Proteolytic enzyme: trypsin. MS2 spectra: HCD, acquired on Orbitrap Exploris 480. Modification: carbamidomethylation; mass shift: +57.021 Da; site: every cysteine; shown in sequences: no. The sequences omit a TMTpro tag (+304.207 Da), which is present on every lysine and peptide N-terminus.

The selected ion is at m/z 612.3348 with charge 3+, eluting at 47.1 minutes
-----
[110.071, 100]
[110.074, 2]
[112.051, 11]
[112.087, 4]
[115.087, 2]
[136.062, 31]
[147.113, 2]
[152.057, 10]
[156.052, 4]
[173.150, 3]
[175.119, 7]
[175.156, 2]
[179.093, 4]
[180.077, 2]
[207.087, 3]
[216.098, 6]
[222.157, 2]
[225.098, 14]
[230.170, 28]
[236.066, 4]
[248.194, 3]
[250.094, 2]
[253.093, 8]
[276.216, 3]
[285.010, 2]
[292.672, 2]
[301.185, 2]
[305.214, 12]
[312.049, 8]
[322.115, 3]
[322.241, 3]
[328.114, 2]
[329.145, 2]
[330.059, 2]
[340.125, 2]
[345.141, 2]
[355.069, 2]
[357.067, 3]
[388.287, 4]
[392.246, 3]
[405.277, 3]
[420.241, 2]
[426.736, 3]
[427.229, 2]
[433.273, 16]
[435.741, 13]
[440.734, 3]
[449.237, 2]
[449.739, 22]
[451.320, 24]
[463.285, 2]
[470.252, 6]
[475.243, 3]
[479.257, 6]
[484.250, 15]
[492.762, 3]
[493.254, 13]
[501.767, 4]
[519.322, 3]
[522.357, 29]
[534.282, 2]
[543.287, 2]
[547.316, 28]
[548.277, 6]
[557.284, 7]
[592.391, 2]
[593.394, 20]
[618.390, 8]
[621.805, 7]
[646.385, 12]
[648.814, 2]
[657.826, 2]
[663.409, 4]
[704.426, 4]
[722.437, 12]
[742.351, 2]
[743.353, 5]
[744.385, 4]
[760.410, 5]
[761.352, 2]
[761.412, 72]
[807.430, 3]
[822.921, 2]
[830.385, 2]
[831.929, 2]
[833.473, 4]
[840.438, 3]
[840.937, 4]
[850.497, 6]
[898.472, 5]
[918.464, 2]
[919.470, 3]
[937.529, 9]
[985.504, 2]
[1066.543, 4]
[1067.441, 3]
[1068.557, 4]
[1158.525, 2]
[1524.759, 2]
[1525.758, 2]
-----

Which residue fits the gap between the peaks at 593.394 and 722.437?
Taking the difference yields 129.043, in agreement with glutamate (E), residue mass 129.043.

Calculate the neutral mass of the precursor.
Using (m/z − 1.00728) × 3, the mass is 1833.983 Da.

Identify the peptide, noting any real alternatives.
QNVDHSQEAAK
Probability: 99%

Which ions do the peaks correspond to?
110.071 is imm. H | 761.412 is b(4) | 522.357 is y(2) | 547.316 is b(2) | 451.320 is y(1) | 449.739 is b(5)^2 | 593.394 is y(3) | 433.273 is b(1) | 484.250 is b(6)-H2O^2 | 225.098 is HS internal | 493.254 is b(6)^2 | 305.214 is cleaved tag | 646.385 is b(3) | 722.437 is y(4) | 937.529 is y(6) | 618.390 is a(3) | 253.093 is DH internal | 621.805 is b(8)^2 | 557.284 is b(7)^2 | 850.497 is y(5) | 216.098 is SQ internal | 548.277 is b(7)-H2O^2 | 898.472 is b(5) | 833.473 is y(5)-NH3 | 704.426 is y(4)-H2O | 744.385 is b(4)-NH3 | 322.115 is DHS-H2O internal | 440.734 is b(5)-H2O^2 | 207.087 is HS-H2O internal | 519.322 is a(2) | 405.277 is a(1) | 329.145 is NVD internal | 985.504 is b(6) | 345.141 is SQE internal | 340.125 is DHS internal | 648.814 is b(9)-NH3^2

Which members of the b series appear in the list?
b1, b2, b3, b4, b5, b6, b7 and b8.